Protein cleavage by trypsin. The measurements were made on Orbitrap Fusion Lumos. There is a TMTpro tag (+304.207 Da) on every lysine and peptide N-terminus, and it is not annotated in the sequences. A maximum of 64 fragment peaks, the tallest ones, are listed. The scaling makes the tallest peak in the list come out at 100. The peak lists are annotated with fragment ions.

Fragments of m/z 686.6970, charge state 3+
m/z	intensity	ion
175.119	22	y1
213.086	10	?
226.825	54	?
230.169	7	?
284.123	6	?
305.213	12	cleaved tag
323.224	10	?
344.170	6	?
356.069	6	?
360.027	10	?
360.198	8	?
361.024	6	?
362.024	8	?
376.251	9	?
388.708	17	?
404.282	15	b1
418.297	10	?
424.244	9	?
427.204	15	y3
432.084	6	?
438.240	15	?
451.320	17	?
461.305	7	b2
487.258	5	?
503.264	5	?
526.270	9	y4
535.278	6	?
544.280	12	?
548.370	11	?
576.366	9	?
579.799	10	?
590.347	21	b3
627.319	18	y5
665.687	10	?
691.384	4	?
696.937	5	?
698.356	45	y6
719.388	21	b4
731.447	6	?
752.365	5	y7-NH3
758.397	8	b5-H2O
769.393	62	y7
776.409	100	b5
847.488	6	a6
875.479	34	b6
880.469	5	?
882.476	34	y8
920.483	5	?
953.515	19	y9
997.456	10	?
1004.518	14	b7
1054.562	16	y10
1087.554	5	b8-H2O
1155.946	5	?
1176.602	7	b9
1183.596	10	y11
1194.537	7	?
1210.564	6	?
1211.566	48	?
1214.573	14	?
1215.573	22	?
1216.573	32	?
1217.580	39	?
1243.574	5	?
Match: VGEEGVETALAATVHDR
Confidence in the match: 99%
Modified residues: only the fixed ones | Chemical formula: C81[13C]7H145N23[15N]2O31 | Calculated mass: 2057.0714 Da | Precursor mass error: -1.1 ppm